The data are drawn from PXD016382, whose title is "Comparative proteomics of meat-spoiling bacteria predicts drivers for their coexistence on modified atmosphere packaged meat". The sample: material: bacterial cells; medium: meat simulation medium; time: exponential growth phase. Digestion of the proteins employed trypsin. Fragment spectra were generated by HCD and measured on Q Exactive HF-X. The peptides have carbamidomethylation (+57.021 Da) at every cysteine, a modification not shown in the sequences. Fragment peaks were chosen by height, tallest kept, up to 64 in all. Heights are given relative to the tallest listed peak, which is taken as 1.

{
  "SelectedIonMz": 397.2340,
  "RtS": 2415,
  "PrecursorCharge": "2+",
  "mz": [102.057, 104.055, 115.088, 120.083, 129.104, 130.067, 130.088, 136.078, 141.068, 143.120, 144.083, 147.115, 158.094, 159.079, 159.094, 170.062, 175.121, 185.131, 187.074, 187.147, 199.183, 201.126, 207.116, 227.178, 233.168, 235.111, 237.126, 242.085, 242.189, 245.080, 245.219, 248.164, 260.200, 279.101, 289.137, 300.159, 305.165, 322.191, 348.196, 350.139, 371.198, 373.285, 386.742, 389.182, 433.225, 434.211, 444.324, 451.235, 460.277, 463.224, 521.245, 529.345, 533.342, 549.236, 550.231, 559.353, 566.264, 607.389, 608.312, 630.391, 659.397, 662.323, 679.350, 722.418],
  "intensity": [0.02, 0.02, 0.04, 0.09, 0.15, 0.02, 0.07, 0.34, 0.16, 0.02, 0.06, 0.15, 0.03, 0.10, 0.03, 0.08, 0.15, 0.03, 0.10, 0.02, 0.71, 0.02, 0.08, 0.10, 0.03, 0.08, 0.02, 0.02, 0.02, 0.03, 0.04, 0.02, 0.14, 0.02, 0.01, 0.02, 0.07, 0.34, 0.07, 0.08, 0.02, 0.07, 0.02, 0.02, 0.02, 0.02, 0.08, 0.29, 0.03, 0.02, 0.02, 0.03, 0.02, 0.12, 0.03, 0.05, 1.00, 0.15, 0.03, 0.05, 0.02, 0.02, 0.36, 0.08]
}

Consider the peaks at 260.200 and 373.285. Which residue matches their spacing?
Observed 113.085, residue mass 113.084, matched to leucine or isoleucine (L/I).

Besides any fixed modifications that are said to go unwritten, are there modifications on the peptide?
Nope.

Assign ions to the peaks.
y1-H2O (129.104); y1-NH3 (130.088); imm. Y (136.078); y1 (147.115); a2 (159.079); b2 (187.074); y2-H2O (242.189); y2 (260.200); int. YAI (348.196); b3 (350.139); y3 (373.285); y4 (444.324); int. DYAI (463.224); y5 (607.389); y6 (722.418)

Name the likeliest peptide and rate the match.
ADYAILK
Match confidence: probable, 90%

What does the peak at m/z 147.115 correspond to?
That's y1 at m/z 147.115, in other words the last residue (K), charge 1+.

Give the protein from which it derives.
ATP-binding protein (BN424_mp0032, A0A1Z5AYJ1, Carnobacterium maltaromaticum), residues 110 to 116.

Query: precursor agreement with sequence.
Against the calculated m/z of 397.2264, the error is +19.2 ppm.

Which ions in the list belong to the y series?
y1, y2, y3, y4, y5 and y6.